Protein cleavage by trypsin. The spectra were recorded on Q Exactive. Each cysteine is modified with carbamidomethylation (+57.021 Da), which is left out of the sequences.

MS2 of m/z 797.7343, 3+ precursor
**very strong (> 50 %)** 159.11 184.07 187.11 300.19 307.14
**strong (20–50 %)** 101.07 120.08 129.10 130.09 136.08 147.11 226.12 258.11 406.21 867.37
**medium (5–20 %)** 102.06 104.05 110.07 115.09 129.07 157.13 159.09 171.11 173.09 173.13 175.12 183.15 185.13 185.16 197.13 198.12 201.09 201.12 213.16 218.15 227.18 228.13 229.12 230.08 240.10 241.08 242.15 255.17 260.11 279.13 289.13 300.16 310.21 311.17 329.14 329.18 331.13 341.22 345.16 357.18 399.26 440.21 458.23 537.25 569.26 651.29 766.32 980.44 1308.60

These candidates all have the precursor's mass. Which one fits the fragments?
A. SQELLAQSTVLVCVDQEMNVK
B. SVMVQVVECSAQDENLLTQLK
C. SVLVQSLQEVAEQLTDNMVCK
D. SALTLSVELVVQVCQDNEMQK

SVLVQSLQEVAEQLTDNMVCK, listed as C. A count of matched b and y ions gives 2 for A, 2 for B, 12 for C and 2 for D.

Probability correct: 0.99
Peaks accounted for: 307.14 [y2+]; 187.11 [b2+]; 300.19 [b3+]; 159.11 [a2+]; 867.37 [y7+]; 129.10 [y1-H2O+]; 147.11 [y1+]; 101.07 [Imm-Q]; 406.21 [y3+]; 130.09 [y1-NH3+]; 766.32 [y6+]; 980.44 [y8+]; 102.06 [Imm-E]; 399.26 [b4+]; 651.29 [y5+]; 537.25 [y4+]; 329.14 [int. AEQ]; 458.23 [int. SLQE]; 341.22 [int. LVQ]; 331.13 [int. TDN]; 357.18 [int. QEV]; 329.18 [int. QSL]; 289.13 [y2-H2O+]; 1308.60 [y11+]; 104.05 [Imm-M]; 345.16 [int. NMV]; 311.17 [int. QSL-H2O]